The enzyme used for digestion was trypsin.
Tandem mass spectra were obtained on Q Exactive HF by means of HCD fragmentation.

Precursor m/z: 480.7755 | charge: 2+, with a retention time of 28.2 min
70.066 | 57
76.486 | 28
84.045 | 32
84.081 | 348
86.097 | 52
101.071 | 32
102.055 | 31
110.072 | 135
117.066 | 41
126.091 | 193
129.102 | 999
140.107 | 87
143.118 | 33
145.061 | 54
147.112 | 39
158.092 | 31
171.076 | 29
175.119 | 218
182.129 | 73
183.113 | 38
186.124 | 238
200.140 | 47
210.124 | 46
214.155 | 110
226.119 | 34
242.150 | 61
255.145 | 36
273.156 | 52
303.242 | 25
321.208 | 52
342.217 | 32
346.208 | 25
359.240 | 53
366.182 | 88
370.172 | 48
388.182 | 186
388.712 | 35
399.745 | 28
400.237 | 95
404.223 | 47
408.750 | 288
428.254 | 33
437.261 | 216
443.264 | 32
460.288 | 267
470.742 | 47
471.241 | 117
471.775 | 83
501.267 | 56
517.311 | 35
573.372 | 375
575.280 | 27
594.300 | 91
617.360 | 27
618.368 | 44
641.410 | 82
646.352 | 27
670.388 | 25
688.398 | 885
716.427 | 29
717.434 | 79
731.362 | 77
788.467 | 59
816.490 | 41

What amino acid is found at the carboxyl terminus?
Arginine (R).

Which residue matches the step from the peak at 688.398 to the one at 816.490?
The residue matching the gap of 128.092 is lysine (K), residue mass 128.095.

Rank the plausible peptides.
SGKDLTK(prop)R - 0.90

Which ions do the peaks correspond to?
688.40 [y(5)], 573.37 [y(4)], 84.08 [imm K-17], 408.75 [y(6)^2+], 460.29 [y(3)], 186.12 [internal-GK], 175.12 [y(1)], 437.26 [y(7)^2+], 388.18 [b(4)], 400.24 [y(6)-17^2+], 471.78 [prec-18^2+], 501.27 [b(5)], 145.06 [b(2)], 359.24 [y(2)], 273.16 [b(3)], 86.10 [imm L/I], 370.17 [b(4)-18], 816.49 [y(6)], 117.07 [a(2)], 255.15 [b(3)-18], 428.25 [y(7)-18^2+], 443.26 [y(3)-17], 342.22 [y(2)-17], 158.09 [y(1)-17], 399.75 [y(6)-18^2+], 670.39 [y(5)-18]